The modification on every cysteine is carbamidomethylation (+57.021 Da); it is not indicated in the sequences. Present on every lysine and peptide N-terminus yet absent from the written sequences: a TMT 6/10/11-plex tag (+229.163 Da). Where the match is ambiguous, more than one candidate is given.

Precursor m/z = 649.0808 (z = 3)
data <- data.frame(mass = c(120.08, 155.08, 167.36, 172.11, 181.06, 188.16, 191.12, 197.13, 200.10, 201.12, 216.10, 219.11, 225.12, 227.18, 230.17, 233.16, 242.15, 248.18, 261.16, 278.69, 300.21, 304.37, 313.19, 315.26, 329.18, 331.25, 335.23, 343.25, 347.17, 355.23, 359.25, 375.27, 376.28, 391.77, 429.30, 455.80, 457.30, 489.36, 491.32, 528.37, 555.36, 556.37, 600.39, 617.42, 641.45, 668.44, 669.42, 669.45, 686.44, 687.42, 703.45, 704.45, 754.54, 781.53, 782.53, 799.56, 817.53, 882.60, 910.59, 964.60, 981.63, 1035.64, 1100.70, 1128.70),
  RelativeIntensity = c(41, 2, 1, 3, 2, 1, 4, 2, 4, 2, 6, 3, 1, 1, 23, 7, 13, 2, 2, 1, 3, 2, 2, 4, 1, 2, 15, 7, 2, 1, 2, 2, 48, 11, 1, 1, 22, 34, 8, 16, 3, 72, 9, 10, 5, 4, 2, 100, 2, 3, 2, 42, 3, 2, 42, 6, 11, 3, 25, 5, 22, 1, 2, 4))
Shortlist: {"INVLLQAFISQLK": "99%"}
Chemical formula: C86[13C]8H159N19[15N]2O22
Calculated mass: 1944.2178 Da
Mass error: +1.4 ppm
Bond coverage: 12 of 12
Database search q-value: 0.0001
Observed mass: 1944.221 Da
Fragment annotation: {"b4": 669.45, "b3": 556.37, "y1": 376.28, "y4": 704.45, "b5": 782.53, "imm(F)": 120.08, "y2": 489.36, "b6": 910.59, "cleaved tag": 230.17, "b2": 457.30, "b7": 981.63, "a3": 528.37, "int LQ": 242.15, "y5": 817.53, "y3": 617.42, "y3-NH3": 600.39, "b1": 343.25, "int FI-CO": 233.16, "int SQ": 216.10, "y6": 964.60, "a4": 641.45, "int QA": 200.10, "int AF-CO": 191.12, "a1": 315.26, "b8": 1128.70, "int AF": 219.11, "a5": 754.54, "int QA-CO": 172.11, "a6": 882.60, "y4-NH3": 687.42, "int FI": 261.16, "y4-H2O": 686.44, "int IS": 201.12, "int QAF": 347.17, "y1-NH3": 359.25, "a8": 1100.70, "int LQA": 313.19, "int ISQ": 329.18, "a2": 429.30, "int LLQ": 355.23, "int LL": 227.18, "y7": 1035.64}

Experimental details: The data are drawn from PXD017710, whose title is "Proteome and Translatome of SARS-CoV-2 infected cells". This sample is of Homo sapiens origin. Proteolysis was carried out with trypsin. Peptides were fragmented with HCD and the spectra were recorded on Q Exactive HF.